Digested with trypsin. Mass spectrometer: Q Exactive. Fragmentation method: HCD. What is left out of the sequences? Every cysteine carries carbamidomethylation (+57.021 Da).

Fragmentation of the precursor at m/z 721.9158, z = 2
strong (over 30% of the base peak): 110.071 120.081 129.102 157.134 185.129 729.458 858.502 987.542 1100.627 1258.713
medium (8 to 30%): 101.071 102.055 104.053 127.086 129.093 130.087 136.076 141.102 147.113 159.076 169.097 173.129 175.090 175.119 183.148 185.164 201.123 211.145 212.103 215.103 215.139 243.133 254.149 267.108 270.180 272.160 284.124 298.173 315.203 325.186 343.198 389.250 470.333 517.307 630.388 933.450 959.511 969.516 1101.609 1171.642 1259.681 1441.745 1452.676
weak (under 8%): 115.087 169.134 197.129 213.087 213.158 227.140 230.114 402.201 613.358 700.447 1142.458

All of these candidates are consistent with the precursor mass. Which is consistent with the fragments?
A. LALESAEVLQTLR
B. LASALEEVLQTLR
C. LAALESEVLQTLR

B, LASALEEVLQTLR. Count the b and y ions that match: 8 for A, 12 for B and 8 for C.

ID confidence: 99%
Assignments:
175.119  y1
389.250  y3
517.307  y4
630.388  y5
729.458  y6
858.502  y7
987.542  y8
1100.627  y9
1258.713  y11
185.129  b2
272.160  b3
343.198  b4
613.358  y5-NH3
254.149  b3-H2O
325.186  b4-H2O
157.134  a2
315.203  a4
159.076  int(AS)
185.164  int(VL-CO)
197.129  int(TL-H2O)
212.103  int(QT-H2O)
213.158  int(VL)
215.139  int(TL)
230.114  int(QT)
243.133  int(LE)
101.071  imm(Q)
102.055  imm(E)